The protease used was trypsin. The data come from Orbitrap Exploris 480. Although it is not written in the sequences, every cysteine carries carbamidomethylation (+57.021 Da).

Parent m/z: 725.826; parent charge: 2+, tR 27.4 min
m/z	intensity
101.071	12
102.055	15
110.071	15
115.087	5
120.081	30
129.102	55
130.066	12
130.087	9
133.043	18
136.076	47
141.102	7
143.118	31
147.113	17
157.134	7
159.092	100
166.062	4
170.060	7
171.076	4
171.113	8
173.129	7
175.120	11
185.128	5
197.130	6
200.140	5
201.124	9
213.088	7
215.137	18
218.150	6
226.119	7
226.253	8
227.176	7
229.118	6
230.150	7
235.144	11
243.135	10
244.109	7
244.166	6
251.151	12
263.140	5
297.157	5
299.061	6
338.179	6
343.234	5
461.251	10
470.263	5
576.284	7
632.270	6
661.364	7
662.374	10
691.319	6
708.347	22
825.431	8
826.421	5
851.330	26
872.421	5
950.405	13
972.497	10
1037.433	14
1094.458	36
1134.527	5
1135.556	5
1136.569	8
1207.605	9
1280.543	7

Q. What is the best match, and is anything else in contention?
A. GIWGSVCDDGWAK
Certainty: almost certain

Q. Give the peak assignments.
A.
  159.09 imm. W
  129.10 y1-18
  1094.46 y10
  143.12 a2
  851.33 y7
  133.04 imm. C(cam)
  147.11 y1
  1037.43 y9
  950.41 y8
  461.25 y4
  201.12 y2-17
  130.09 y1-17
  171.11 b2
  576.28 y5
  1280.54 y11
  218.15 y2
  200.14 y2-18